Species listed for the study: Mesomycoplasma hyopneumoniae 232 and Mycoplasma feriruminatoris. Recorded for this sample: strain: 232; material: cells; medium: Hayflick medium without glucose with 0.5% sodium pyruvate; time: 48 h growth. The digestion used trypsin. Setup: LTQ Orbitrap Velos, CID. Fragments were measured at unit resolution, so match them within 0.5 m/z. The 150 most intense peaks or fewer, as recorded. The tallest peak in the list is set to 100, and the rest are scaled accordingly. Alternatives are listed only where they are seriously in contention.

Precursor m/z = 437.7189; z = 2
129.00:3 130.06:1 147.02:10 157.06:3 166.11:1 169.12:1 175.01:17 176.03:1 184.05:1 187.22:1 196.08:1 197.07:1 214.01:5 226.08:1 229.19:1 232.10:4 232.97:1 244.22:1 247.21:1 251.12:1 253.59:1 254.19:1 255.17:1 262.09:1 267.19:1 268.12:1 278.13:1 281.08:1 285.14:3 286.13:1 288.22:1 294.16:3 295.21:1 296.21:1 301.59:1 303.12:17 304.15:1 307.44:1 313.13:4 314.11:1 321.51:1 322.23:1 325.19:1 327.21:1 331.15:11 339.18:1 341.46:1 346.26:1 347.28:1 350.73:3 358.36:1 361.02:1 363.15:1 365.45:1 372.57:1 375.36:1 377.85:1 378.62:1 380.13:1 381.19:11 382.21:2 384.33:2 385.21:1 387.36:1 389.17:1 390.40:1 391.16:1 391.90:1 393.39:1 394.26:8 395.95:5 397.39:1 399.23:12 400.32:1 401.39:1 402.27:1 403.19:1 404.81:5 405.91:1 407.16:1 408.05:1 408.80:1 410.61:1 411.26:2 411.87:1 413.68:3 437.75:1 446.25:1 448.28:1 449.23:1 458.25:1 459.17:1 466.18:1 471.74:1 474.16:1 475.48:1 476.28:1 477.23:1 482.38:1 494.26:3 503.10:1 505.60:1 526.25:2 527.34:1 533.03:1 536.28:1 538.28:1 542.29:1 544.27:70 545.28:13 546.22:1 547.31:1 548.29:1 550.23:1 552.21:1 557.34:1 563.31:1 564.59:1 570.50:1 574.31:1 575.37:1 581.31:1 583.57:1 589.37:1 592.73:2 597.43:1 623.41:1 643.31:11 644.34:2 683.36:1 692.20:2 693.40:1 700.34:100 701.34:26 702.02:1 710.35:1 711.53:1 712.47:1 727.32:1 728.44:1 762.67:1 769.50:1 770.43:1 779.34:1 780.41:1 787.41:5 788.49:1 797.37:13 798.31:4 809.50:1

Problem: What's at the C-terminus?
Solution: Lysine (K)

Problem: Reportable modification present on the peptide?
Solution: No, none to report.

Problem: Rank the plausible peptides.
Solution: SSGVYSFK
Probability correct: 99%

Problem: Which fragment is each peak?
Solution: 129.00 is y1-H2O, 147.02 is a2 or y1, 157.06 is b2-H2O, 175.01 is b2, 214.01 is b3-H2O, 232.10 is b3, 294.16 is y2, 303.12 is a4, 313.13 is b4-H2O, 331.15 is b4, 350.73 is y6 2+, 381.19 is y3, 382.21 is y3 iso1, 394.26 is y7 2+, 494.26 is b5, 544.27 is y4, 545.28 is y4 iso1, 643.31 is y5, 644.34 is y5 iso1, 700.34 is y6, 701.34 is y6 iso1, 787.41 is y7, 788.49 is y7 iso1

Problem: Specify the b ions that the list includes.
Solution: b2, b3, b4 and b5.